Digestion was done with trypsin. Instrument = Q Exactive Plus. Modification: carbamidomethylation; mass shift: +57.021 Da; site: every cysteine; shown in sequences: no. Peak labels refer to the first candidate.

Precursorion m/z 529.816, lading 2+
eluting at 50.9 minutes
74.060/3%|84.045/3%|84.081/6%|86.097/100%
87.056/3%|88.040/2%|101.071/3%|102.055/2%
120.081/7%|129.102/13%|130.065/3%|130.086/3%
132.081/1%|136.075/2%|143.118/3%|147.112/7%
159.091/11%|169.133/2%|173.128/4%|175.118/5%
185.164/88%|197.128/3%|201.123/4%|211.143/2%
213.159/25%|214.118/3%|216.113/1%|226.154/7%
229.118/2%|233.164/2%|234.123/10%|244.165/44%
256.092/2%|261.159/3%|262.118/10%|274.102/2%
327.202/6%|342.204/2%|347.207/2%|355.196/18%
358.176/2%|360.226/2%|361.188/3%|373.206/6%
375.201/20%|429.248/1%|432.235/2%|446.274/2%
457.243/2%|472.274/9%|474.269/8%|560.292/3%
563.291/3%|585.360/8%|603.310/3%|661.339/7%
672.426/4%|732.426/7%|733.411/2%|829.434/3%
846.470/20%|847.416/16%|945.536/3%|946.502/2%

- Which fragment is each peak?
  147.112 = y1 +K, 244.165 = y2 +P, 373.206 = y3 +E, 472.274 = y4 +V, 585.360 = y5 +L, 732.426 = y6 +F, 846.470 = y7 +N, 945.536 = y8 +V, 213.159 = b2 +LV, 327.202 = b3 +N, 474.269 = b4 +F, 129.102 = y1-18, 130.086 = y1-17, 226.154 = y2-18, 355.196 = y3-18, 457.243 = b4-17, 185.164 = a2, 446.274 = a4, 201.123 = int VE-28, 214.118 = int VN, 229.118 = int VE, 233.164 = int FL-28, 234.123 = int NF-28, 261.159 = int FL, 262.118 = int NF, 342.204 = int LVE, 360.226 = int FLV, 361.188 = int VNF, 375.201 = int NFL, 84.045 = Imm-E-18, 84.081 = Imm-K-17, 86.097 = Imm-L/I, 87.056 = Imm-N, 102.055 = Imm-E, 120.081 = Imm-F

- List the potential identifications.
  LVNFLVEPK
Match probability: 0.99
Probably mixed in: LVWTQAWR (2+, m/z 530.29): 175.118 = y1, 432.235 = y3, 560.292 = y4, 661.339 = y5, 847.416 = y6